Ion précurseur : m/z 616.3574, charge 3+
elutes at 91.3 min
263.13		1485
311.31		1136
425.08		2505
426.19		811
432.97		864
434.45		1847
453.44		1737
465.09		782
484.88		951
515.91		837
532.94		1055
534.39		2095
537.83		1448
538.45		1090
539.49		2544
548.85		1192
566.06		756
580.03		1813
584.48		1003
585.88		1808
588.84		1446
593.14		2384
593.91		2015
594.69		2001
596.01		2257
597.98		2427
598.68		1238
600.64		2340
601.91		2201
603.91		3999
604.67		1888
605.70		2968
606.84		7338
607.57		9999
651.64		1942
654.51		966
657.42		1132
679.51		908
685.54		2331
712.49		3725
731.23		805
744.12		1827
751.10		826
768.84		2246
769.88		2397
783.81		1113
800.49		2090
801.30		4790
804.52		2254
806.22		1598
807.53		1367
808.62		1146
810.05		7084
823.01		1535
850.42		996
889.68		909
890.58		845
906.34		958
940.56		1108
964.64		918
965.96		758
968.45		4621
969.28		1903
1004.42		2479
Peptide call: VEPAVSSIVNSIQVLASK[Label:13C(6)]
Certainty: 0.50
Other possibilities: anything else, 0.50
Peak labels: [(311.31, "y_3"), (532.94, "y_10++"), (712.49, "b_14++"), (768.84, "b_15++"), (804.52, "b_16++"), (810.05, "y_16++")]

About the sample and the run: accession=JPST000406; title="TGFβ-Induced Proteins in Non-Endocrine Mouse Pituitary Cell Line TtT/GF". Organism(s): Mus musculus. Experimental condition: strain: TtT/GF; material: cultured cells; silac mix: vehicle (light) and TGFβ (heavy); fraction: fraction 9. The digest was prepared with trypsin. Spectrometer: LTQ Orbitrap. Expect fragment mass errors of up to 0.5 m/z.